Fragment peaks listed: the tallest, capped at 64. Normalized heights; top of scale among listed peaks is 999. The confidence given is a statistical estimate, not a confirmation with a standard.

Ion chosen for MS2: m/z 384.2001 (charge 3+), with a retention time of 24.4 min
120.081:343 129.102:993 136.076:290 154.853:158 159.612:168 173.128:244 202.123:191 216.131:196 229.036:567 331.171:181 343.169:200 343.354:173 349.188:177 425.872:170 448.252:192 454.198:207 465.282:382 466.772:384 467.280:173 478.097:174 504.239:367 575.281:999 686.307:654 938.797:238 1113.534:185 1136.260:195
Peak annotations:
m/z 136.076: immonium Y
m/z 331.171: b3-H2O
m/z 343.169: y6-H2O++
m/z 349.188: b3
m/z 448.252: b4
m/z 504.239: y4
m/z 575.281: y5
m/z 686.307: y6-NH3
Potential peptides:
- KYGVQADRVD, 90%
Elemental formula: C49H79N15O17
Precursor mass error: +0.6 ppm
Intensity explained: 37%
Backbone bonds with an ion: 4 of 9
From protein: Src substrate cortactin (CTTN, Q14247)
Residues: 161-170
Residues whose order the peaks leave open: K1-G3, D7-D10

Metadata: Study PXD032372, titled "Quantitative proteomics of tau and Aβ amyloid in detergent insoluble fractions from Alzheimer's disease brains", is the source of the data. Organism(s): Homo sapiens. Cleaved with Lys-N. For these measurements the instrument was Orbitrap Eclipse and fragmentation was done by HCD.